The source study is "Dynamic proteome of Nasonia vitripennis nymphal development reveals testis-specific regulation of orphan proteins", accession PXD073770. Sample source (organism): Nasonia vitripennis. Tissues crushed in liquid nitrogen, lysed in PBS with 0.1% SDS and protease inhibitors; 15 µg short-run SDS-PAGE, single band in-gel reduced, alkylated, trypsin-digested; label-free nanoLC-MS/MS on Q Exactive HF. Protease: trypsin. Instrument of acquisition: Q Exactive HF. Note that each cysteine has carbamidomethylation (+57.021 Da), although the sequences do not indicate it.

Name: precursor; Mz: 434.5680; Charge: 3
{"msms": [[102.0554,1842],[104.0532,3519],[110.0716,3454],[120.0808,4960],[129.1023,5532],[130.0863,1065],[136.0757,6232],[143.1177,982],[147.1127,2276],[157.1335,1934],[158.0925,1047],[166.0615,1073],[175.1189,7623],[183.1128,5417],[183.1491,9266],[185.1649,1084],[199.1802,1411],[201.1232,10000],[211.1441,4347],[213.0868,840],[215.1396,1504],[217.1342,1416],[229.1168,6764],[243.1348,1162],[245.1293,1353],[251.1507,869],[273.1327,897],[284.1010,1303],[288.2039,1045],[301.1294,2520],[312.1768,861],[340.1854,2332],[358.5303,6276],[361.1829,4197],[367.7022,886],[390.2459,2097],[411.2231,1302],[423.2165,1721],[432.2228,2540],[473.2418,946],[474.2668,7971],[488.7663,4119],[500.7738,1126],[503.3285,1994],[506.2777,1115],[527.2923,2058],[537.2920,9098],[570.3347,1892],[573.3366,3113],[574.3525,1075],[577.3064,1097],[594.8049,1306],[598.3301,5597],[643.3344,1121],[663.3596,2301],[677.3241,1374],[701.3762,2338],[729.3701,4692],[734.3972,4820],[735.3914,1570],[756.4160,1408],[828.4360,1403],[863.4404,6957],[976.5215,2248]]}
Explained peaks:
102.0554 immonium E
129.1023 y1-H2O
130.0863 y1-NH3
147.1127 y1
201.1232 a2
229.1168 b2
340.1854 PLE internal
358.5303 y9 3+
367.7022 y6 2+
390.2459 y3
411.2231 PLEA internal
423.2165 y7-H2O 2+
432.2228 y7 2+
488.7663 y8 2+
503.3285 y4
537.2920 y9 2+
594.8049 y10 2+
663.3596 y5
734.3972 y6
863.4404 y7
976.5215 y8
Plausible peptides:
* LDPLEACISRK, confident
Calculated monoisotopic mass: 1300.6809 Da
Precursor mass error: +1.0 ppm
Matched intensity: 41%
Bond coverage: 9 of 10
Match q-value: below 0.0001
Observed mass: 1300.682 Da